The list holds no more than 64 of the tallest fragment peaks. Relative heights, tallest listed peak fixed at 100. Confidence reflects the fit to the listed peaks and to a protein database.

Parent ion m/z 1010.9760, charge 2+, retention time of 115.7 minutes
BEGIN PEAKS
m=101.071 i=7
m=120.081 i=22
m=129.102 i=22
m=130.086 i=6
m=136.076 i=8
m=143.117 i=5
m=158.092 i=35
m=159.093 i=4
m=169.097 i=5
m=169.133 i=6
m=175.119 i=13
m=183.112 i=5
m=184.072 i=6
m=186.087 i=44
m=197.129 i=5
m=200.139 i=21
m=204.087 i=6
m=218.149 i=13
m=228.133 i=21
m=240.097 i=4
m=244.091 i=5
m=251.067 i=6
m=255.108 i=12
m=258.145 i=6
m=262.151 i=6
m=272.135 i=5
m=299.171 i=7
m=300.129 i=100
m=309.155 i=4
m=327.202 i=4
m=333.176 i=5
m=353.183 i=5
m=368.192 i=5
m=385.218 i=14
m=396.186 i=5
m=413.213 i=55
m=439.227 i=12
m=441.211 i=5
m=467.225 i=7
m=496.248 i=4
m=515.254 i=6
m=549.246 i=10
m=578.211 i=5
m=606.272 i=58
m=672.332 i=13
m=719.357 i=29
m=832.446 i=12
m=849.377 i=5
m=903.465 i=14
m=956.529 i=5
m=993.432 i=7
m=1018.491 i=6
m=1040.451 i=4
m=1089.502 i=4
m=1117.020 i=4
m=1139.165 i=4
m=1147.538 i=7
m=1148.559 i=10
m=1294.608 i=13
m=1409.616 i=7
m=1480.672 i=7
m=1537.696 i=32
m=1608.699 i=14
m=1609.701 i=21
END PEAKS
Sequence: (+57.02)-GANLAGADFEDALIGSEDAK - more likely than not, 70%; else something unlisted - less likely, 30%
Observed mass: 2019.937 Da
Peak labels:
BEGIN PEAKS
m=101.071 i=7 "unassigned"
m=120.081 i=22 "Imm-F"
m=129.102 i=22 "y1-H2O"
m=130.086 i=6 "y1-NH3"
m=136.076 i=8 "unassigned"
m=143.117 i=5 "unassigned"
m=158.092 i=35 "a2"
m=159.093 i=4 "unassigned"
m=169.097 i=5 "unassigned"
m=169.133 i=6 "unassigned"
m=175.119 i=13 "unassigned"
m=183.112 i=5 "unassigned"
m=184.072 i=6 "unassigned"
m=186.087 i=44 "b2"
m=197.129 i=5 "unassigned"
m=200.139 i=21 "y2-H2O"
m=204.087 i=6 "unassigned"
m=218.149 i=13 "y2"
m=228.133 i=21 "internal NL"
m=240.097 i=4 "unassigned"
m=244.091 i=5 "internal GAD"
m=251.067 i=6 "unassigned"
m=255.108 i=12 "unassigned"
m=258.145 i=6 "internal IGS"
m=262.151 i=6 "unassigned"
m=272.135 i=5 "a3"
m=299.171 i=7 "internal ANL"
m=300.129 i=100 "b3"
m=309.155 i=4 "unassigned"
m=327.202 i=4 "unassigned"
m=333.176 i=5 "y3"
m=353.183 i=5 "unassigned"
m=368.192 i=5 "unassigned"
m=385.218 i=14 "a4"
m=396.186 i=5 "b4-NH3"
m=413.213 i=55 "b4"
m=439.227 i=12 "unassigned"
m=441.211 i=5 "unassigned"
m=467.225 i=7 "b5-NH3"
m=496.248 i=4 "unassigned"
m=515.254 i=6 "unassigned"
m=549.246 i=10 "y5"
m=578.211 i=5 "unassigned"
m=606.272 i=58 "y6"
m=672.332 i=13 "unassigned"
m=719.357 i=29 "y7"
m=832.446 i=12 "y8"
m=849.377 i=5 "unassigned"
m=903.465 i=14 "y9"
m=956.529 i=5 "unassigned"
m=993.432 i=7 "unassigned"
m=1018.491 i=6 "y10"
m=1040.451 i=4 "unassigned"
m=1089.502 i=4 "unassigned"
m=1117.020 i=4 "unassigned"
m=1139.165 i=4 "unassigned"
m=1147.538 i=7 "y11"
m=1148.559 i=10 "unassigned"
m=1294.608 i=13 "y12"
m=1409.616 i=7 "y13"
m=1480.672 i=7 "y14"
m=1537.696 i=32 "y15"
m=1608.699 i=14 "unassigned"
m=1609.701 i=21 "unassigned"
END PEAKS

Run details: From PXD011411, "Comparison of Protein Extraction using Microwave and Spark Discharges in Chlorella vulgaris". Origin (species): Chlorella vulgaris. Sample details: material: whole cells; treatment: spark discharge; extract: pellet; time: directly processed. Protein digestion was performed with trypsin. Setup: Q Exactive, HCD.